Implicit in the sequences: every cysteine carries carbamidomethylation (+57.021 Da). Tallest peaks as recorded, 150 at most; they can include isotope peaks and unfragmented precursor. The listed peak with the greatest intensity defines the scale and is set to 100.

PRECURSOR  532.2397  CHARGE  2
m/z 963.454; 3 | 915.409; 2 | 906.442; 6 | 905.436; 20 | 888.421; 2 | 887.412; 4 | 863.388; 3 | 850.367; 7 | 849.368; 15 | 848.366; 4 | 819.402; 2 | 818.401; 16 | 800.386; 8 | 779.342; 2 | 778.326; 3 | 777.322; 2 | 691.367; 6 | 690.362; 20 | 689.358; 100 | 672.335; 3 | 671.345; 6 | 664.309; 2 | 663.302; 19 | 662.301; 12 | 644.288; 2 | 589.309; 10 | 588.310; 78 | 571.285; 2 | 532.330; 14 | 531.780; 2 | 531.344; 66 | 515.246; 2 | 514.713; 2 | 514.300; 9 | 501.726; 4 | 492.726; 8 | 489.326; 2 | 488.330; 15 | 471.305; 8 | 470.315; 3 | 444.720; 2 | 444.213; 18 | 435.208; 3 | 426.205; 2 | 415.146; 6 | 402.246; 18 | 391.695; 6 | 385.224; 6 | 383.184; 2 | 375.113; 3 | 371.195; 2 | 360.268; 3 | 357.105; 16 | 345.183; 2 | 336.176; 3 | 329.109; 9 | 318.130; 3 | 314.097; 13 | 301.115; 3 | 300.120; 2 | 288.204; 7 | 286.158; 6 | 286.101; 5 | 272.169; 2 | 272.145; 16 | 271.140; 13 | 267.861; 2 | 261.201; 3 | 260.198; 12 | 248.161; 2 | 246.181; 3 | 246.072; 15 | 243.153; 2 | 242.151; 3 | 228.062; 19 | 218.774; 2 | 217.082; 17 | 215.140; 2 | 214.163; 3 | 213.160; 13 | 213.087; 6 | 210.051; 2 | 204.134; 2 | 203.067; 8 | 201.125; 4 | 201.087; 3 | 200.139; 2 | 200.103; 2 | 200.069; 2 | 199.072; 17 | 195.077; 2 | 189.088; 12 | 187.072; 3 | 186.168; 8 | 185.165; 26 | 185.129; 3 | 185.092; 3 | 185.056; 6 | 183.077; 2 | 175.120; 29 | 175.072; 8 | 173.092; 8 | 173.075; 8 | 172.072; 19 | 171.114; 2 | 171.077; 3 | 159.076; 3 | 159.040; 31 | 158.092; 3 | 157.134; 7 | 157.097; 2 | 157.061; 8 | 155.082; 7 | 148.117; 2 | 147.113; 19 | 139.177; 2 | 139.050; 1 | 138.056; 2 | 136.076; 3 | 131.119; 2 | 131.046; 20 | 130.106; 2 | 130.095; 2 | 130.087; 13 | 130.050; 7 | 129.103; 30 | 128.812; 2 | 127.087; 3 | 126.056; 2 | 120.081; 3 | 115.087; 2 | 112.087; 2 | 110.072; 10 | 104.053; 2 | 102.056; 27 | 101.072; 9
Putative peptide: [Carbamyl]-DSETGENIR [99%]
Explained intensity: 47%; Bonds covered: 7 of 8; Protein match: Stress-70 protein, mitochondrial (HSPA9, P38646); Species: Homo sapiens; Order taken from the database: G5-E6
Labelled peaks: imm E = 102.056, imm R-NH3 = 112.087, a1 = 131.046, y1-NH3 = 158.092, b1 = 159.040, TG internal = 159.076, y1 = 175.120, GE internal = 187.072, SE-CO internal = 189.088, SE-H2O internal = 199.072, SE internal = 217.082, b2-H2O = 228.062, b2 = 246.072, y2 = 288.204, SET-H2O internal = 300.120, GEN internal = 301.115, SET internal = 318.130, y6-H2O^2 = 336.176, y6^2 = 345.183, b3-H2O = 357.105, b3 = 375.113, y3-NH3 = 385.224, y3 = 402.246, y8-H2O^2 = 444.213, y5-NH3 = 571.285, y5 = 588.310, y5 13C = 589.309, y6-H2O = 671.345, y6-NH3 = 672.335, y6 = 689.358, y6 13C = 690.362, y6 13C2 = 691.367, y7-H2O = 800.386, y7 = 818.401, y7 13C = 819.402, y8 = 905.436, y8 13C = 906.442

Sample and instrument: This sample is of Homo sapiens origin. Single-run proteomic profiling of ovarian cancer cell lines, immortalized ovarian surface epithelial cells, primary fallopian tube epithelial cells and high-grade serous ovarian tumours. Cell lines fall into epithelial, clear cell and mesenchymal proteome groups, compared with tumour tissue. Sample conditions: material: cell line; strain: IGROV1CP. Digestion protease: trypsin. MS/MS fragmentation: HCD.